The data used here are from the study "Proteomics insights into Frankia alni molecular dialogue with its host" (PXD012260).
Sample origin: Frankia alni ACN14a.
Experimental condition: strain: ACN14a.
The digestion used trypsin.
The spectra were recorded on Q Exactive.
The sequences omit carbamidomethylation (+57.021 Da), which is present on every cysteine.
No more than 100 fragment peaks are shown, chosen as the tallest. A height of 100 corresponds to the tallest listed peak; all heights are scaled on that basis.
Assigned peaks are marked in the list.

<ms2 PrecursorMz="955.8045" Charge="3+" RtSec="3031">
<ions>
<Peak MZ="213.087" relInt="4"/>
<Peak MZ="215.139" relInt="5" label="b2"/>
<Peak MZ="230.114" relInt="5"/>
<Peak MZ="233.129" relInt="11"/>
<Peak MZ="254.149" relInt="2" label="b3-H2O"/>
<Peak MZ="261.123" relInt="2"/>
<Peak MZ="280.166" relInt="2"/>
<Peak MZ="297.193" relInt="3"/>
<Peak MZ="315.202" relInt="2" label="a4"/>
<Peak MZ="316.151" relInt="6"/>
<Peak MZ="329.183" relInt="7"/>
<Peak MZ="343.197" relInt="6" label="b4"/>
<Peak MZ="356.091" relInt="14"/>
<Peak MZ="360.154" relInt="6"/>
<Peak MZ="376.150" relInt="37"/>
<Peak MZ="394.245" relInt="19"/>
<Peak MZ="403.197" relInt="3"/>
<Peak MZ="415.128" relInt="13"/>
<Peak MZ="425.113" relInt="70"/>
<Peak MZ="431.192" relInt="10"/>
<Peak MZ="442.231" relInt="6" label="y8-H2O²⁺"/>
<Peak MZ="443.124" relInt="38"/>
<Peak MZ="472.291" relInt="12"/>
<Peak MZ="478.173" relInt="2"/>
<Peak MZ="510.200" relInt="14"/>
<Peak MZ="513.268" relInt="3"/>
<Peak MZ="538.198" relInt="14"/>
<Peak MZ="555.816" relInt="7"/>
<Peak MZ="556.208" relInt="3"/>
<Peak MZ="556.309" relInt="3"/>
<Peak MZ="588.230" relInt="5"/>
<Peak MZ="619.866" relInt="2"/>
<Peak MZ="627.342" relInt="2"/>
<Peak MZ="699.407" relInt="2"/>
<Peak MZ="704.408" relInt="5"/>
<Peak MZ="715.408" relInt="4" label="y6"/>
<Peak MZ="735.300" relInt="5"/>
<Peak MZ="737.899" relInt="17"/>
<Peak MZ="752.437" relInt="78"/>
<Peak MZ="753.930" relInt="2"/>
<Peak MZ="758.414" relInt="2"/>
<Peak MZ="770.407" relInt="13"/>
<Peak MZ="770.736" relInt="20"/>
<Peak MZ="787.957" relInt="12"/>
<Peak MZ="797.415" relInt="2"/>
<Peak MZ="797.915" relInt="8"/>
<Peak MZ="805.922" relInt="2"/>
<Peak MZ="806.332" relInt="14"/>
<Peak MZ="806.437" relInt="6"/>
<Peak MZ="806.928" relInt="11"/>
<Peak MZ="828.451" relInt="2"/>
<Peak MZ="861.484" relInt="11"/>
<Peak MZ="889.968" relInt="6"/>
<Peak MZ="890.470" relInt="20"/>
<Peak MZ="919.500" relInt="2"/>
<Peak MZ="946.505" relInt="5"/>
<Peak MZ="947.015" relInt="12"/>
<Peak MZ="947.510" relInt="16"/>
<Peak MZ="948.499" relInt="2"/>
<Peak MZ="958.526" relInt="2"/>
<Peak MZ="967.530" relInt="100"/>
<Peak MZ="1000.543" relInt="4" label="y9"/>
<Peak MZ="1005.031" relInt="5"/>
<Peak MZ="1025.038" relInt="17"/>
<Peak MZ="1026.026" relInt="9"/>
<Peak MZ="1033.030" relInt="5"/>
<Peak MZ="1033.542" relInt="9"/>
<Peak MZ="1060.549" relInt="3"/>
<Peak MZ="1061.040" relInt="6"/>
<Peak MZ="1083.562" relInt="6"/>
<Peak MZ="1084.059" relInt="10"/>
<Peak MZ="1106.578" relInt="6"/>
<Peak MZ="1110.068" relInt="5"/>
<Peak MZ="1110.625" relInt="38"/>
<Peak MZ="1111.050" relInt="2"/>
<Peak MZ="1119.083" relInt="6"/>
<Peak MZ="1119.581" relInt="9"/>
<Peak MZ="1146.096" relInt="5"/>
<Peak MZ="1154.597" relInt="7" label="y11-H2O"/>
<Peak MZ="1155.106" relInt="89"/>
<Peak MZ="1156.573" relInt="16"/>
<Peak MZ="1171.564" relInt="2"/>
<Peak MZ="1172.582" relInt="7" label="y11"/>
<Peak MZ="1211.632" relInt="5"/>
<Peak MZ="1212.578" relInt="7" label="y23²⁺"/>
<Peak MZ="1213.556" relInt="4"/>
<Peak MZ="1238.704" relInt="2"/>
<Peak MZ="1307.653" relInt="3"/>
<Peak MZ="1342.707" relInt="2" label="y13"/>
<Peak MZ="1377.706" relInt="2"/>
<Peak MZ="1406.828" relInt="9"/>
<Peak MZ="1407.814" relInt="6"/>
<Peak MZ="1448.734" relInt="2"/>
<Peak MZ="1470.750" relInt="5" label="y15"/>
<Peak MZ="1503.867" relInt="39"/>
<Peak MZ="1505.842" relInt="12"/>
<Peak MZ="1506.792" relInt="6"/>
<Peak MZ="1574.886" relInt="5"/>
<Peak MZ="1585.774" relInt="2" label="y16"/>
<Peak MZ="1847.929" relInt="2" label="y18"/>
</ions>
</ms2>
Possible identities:
#1 ITGAVPCGYVYVDGAAVGDVGEPSLKDR (90%)
Modifications: only the fixed ones
Formula: C125H197N33O42S
Calculated monoisotopic mass: 2864.4015 Da
Intensity explained: 6%
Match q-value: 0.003
Source protein: Ribonuclease J (rnj, Q0RDU7)
Location: 440-467
Species: Frankia alni
Measured neutral mass: 2864.392 Da